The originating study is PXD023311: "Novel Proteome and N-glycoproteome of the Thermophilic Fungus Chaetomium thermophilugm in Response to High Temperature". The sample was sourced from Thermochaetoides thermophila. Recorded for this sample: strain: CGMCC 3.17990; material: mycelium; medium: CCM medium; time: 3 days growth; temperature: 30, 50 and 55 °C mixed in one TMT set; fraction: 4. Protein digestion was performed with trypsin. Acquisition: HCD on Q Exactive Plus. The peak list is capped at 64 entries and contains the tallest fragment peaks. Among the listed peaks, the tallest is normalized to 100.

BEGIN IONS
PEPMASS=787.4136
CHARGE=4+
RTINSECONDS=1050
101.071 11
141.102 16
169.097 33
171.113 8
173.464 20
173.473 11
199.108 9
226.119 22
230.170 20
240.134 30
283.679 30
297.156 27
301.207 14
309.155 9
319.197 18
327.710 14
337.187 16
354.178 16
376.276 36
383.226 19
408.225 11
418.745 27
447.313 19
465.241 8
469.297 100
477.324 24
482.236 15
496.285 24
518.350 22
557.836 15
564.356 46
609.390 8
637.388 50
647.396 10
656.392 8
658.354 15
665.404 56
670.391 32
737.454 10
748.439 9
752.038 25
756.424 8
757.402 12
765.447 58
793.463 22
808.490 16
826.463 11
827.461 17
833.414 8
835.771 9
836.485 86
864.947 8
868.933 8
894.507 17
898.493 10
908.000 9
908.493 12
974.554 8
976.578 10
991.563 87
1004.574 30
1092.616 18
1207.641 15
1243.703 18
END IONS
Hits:
1. [+229.1629]-APAPAQAPAPAAPQQQSENTPTQTSTK[+229.1629] (confidence 0.90)
Calculated monoisotopic mass: 3145.6410 Da
Mass error: -5.0 ppm
Intensity explained: 69%
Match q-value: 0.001
Source protein: Uncharacterized protein (CTHT_0025970, G0S697)
Protein positions: 344-370
Order not shown by the fragments: P2-A3, P4-A5, P8-A9, P10-A12, P13-N19
Ion assignments:
376.28 y1
477.32 y2
564.36 y3
665.40 y4
793.46 y5
894.51 y6
991.56 y7
496.29 y7++
1092.62 y8
301.21 b1
469.30 b3
637.39 b5
765.45 b6
836.49 b7
1004.57 b9
1243.70 b12
647.40 y4-H2O
609.39 a5
737.45 a6
808.49 a7
976.58 a9
141.10 internal PA-CO
169.10 internal PA
171.11 internal TP-CO
199.11 internal TP
226.12 internal PQ
240.13 internal APA
297.16 internal PAQ
337.19 internal PAPA
354.18 internal PQQ
408.23 internal PAPAA
482.24 internal PQQQ
101.07 immonium Q
230.17 whole tag